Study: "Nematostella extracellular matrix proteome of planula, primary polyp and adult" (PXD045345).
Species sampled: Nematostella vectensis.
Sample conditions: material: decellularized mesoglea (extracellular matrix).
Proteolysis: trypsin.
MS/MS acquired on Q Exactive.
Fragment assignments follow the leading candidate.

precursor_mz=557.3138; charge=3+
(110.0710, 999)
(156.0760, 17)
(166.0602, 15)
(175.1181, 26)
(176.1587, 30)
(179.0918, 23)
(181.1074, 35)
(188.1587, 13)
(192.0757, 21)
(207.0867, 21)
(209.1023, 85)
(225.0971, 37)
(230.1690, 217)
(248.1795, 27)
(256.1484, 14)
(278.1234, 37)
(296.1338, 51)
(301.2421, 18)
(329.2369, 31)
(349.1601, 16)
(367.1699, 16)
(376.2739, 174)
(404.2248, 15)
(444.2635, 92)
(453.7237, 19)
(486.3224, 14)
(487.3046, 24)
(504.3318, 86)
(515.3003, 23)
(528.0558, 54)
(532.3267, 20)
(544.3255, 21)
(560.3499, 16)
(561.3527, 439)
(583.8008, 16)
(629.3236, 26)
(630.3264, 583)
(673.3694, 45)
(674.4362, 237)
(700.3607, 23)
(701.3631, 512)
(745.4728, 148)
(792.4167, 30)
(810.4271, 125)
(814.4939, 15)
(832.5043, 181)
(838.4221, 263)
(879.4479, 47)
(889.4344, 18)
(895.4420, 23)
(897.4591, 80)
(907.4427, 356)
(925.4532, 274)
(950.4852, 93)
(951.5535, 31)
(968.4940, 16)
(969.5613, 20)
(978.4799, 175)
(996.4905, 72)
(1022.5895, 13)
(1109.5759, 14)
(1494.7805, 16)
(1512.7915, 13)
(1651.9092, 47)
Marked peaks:
376.2739: y1 +K[+229.1629]
504.3318: y2 +Q
561.3527: y3 +G
674.4362: y4 +L
745.4728: y5 +A
832.5043: y6 +S
969.5613: y7 +H
329.2369: b1 +[+229.1629]-V
444.2635: b2 +D
515.3003: b3 +A
630.3264: b4 +D
701.3631: b5 +A
838.4221: b6 +H
925.4532: b7 +S
996.4905: b8 +A
1109.5759: b9 +L
583.8008: b10 2+ +G
486.3224: y2-H2O
544.3255: y3-NH3
814.4939: y6-H2O
951.5535: y7-H2O
1022.5895: y8-H2O
907.4427: b7-H2O
978.4799: b8-H2O
301.2421: a1
487.3046: a3
673.3694: a5
810.4271: a6
897.4591: a7
968.4940: a8
181.1074: int AH-CO
207.0867: int HS-H2O
209.1023: int AH
225.0971: int HS
278.1234: int AHS-H2O
296.1338: int AHS
367.1699: int AHSA
110.0710: imm. H
230.1690: intact tag
Best match: [+229.1629]-VDADAHSALGQK[+229.1629]
Probability: 99%
Monoisotopic mass: 1668.9201 Da
Cleavages seen: 11 of 11
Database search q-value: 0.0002
Taxon: Nematostella vectensis